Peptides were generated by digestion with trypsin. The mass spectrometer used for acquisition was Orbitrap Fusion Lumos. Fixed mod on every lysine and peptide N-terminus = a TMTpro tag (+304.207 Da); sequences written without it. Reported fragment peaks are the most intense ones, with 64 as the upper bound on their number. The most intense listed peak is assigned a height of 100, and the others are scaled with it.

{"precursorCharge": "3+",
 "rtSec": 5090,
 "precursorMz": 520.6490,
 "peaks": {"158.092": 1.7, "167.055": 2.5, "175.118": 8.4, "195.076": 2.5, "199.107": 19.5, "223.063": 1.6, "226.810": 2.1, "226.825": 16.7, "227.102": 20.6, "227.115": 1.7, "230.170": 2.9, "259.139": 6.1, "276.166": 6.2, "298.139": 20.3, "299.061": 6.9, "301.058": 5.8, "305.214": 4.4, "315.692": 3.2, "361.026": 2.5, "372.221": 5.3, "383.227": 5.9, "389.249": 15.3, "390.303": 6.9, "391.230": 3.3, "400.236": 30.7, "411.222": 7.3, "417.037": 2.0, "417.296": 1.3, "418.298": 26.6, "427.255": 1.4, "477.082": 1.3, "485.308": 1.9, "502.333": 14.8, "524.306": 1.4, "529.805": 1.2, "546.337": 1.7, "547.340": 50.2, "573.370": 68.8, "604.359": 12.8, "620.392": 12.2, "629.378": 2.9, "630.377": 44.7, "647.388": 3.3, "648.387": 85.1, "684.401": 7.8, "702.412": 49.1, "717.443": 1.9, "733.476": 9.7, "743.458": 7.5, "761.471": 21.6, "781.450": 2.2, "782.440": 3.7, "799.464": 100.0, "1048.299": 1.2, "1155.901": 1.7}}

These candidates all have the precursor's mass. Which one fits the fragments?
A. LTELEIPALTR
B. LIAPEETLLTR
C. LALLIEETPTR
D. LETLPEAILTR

D

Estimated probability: 99%
Fragment ions: 158.092 (y1-17), 175.118 (y1), 199.107 (int PE-28), 227.102 (int PE), 259.139 (y2-17), 276.166 (y2), 298.139 (int PEA), 305.214 (whole tag), 372.221 (y3-17), 389.249 (y3), 390.303 (a1), 391.230 (y7-18^2), 400.236 (y7^2), 411.222 (int LPEA), 418.298 (b1), 427.255 (int EAIL), 485.308 (y4-17), 502.333 (y4), 524.306 (int PEAIL), 547.340 (b2), 573.370 (y5), 620.392 (a3), 630.377 (b3-18), 648.387 (b3), 684.401 (y6-18), 702.412 (y6), 733.476 (a4), 743.458 (b4-18), 761.471 (b4), 781.450 (y7-18), 782.440 (y7-17), 799.464 (y7)